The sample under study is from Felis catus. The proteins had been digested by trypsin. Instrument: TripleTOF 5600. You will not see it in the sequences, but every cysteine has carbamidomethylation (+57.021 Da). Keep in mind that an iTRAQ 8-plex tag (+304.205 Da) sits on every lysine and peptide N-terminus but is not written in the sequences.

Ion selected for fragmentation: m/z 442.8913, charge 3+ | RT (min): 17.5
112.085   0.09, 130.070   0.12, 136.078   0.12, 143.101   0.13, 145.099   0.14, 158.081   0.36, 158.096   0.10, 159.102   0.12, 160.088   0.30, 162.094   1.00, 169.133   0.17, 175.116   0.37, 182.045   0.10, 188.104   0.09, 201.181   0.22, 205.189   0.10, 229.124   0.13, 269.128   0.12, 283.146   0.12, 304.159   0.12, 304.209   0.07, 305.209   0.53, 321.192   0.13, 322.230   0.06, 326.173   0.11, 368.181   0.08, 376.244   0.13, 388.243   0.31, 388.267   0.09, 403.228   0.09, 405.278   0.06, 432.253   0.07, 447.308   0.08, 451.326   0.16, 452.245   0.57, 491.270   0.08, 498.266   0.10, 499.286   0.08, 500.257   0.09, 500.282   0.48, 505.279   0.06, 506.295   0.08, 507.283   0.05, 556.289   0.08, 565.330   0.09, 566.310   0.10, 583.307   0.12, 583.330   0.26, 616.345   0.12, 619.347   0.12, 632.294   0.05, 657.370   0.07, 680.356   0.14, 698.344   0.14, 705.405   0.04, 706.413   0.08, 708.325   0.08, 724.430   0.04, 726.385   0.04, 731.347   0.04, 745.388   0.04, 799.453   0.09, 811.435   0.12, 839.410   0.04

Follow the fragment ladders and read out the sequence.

Neutral mass 1325.652 Da (precursor m/z 442.8913, 3+).

y series (read from the C-terminus; start 19.018, water plus a proton):
y1 175.116: +156.098 = R
y2 304.159: +129.043 = E
y3 403.228: +99.069 = V
y4 500.282: +97.054 = P
From the last y ion to the intact peptide (MH+): 826.38 = an unresolved gap

Stepping through the b ions from the N-terminus, beginning from a proton (1.007):
b1 452.245: +451.238 = M(+15.99) with the terminal +304.21
b2 565.330: +113.085 = L/I
b3 680.356: +115.026 = D

Between the cleavages of b 680.356 and y 500.282, by the precursor mass: 147.03 = M(+15.99)

It matches M[+15.9949]IDM[+15.9949]PVER, which is 1325.663 Da by calculation. The masses do not tell L from I, so that choice is not read from the ladders.

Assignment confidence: 99%
Matched peaks: 175.12 -> y1; 304.16 -> y2; 403.23 -> y3; 500.28 -> y4; 452.25 -> b1; 565.33 -> b2; 680.36 -> b3; 698.34 -> y6-CH4SO; 112.09 -> imm. R-NH3; 305.21 -> tag ion